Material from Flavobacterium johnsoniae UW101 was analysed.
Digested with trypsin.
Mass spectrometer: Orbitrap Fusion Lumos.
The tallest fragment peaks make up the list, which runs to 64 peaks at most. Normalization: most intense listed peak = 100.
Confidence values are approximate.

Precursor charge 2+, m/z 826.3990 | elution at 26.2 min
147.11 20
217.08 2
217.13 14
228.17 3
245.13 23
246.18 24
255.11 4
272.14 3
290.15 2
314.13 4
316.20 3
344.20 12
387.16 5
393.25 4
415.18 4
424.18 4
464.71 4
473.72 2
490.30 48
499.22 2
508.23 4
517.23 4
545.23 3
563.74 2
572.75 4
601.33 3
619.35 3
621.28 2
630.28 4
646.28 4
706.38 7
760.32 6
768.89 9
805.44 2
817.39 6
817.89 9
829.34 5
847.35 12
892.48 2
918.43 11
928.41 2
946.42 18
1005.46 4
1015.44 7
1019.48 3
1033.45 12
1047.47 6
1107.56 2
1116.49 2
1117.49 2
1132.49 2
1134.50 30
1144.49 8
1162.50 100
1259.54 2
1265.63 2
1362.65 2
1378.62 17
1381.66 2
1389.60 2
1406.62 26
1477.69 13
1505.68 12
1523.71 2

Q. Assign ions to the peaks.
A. y1 147.11, int(SE) 217.08, int(PF-CO) 217.13, y2-H2O 228.17, int(PF) 245.13, y2 246.18, b2-NH3 255.11, b2 272.14, int(SEP) 314.13, int(PFV) 344.20, b3 387.16, y3 393.25, b8-H2O^2 415.18, b8^2 424.18, b9-H2O^2 464.71, b9^2 473.72, y4 490.30, b10-H2O^2 508.23, b10^2 517.23, b5 545.23, b11-H2O^2 572.75, y5-H2O 601.33, y5 619.35, b12-H2O^2 621.28, b12^2 630.28, b6 646.28, y6 706.38, b7 760.32, y14^2 768.89, y7 805.44, p-H2O^2 817.39, p-NH3^2 817.89, b8-H2O 829.34, b8 847.35, y8 892.48, a9 918.43, b9-H2O 928.41, b9 946.42, a10 1005.46, b10-H2O 1015.44, b10 1033.45, y10 1107.56, a11 1134.50, b11-H2O 1144.49, b11 1162.50, b12 1259.54, y12 1265.63, y13-H2O 1362.65, a13 1378.62, b13 1406.62, a14 1477.69, b14 1505.68

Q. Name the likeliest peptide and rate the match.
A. DRDSATNSVSEPFVK
Probability: 99%
Close rivals: none found

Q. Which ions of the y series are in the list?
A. y1, y2, y3, y4, y5, y6, y7, y8, y10, y12 and y14.

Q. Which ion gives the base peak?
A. The ion b11 accounts for m/z 1162.50: the first 11 residues (DRDSATNSVSE), charge 1+.

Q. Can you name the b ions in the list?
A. b2, b3, b5, b6, b7, b8, b9, b10, b11, b12, b13 and b14.